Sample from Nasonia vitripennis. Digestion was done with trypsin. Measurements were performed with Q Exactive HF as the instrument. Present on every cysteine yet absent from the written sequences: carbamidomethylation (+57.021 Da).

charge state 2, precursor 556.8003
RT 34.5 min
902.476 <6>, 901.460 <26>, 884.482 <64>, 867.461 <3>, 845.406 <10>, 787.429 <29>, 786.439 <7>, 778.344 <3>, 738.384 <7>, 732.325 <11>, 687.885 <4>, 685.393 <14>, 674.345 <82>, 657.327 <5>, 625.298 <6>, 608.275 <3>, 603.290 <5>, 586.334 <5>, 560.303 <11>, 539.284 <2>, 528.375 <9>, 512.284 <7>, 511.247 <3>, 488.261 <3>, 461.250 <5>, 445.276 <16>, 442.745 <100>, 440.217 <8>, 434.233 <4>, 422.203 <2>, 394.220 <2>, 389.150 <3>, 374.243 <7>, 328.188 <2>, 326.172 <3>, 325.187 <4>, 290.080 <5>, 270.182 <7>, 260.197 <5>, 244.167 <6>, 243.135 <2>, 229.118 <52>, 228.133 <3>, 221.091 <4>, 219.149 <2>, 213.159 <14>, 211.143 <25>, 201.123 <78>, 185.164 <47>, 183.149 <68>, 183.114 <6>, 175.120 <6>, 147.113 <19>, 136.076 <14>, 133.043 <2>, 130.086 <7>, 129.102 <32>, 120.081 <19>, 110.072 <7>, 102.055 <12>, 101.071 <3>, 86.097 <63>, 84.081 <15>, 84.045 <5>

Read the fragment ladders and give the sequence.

In neutral form, the 2+ precursor at m/z 556.8003 has a mass of 1111.586 Da.

Stepping through the y ions from the C-terminus, beginning from water plus a proton (19.018):
y1 147.113: +128.095 = K
y2 260.197: +113.084 = L/I
y3 374.243: +114.046 = N
y4 445.276: +71.033 = A
y5 560.303: +115.027 = D
y6 674.345: +114.042 = N
y7 787.429: +113.084 = L/I
y8 884.482: +97.053 = P
Step from the last y ion to MH+: 228.11 = a gap that could be D + L/I, or E + V, or M + P

From the N-terminus, the b series, with one proton (1.007) as its origin:
b2 229.118: +228.111 = a gap that could be D + L/I, or E + V, or M + P
b3 326.172: +97.054 = P

So far the sequence reads {228.111}PLNDANLK, with masses in place of the unread parts. L is written for L/I.

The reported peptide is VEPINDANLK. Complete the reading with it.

- VE: calculated 228.111, observed 228.111
Total: 1111.587 Da calculated, 1111.586 Da from the precursor.

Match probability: 0.99
Assignments: 84.045: Imm-E-H2O, 84.081: Imm-K-NH3, 86.097: Imm-L/I, 102.055: Imm-E, 129.102: y1-H2O, 130.086: y1-NH3, 147.113: y1, 183.149: int. PI-CO, 201.123: a2, 211.143: int. PI, 228.133: int. IN, 229.118: b2, 260.197: y2, 325.187: int. PIN, 326.172: b3, 374.243: y3, 394.220: y7^2+, 434.233: y8-NH3^2+, 440.217: int. PIND, 442.745: y8^2+, 445.276: y4, 511.247: int. PINDA, 560.303: y5, 674.345: y6, 787.429: y7, 867.461: y8-NH3, 884.482: y8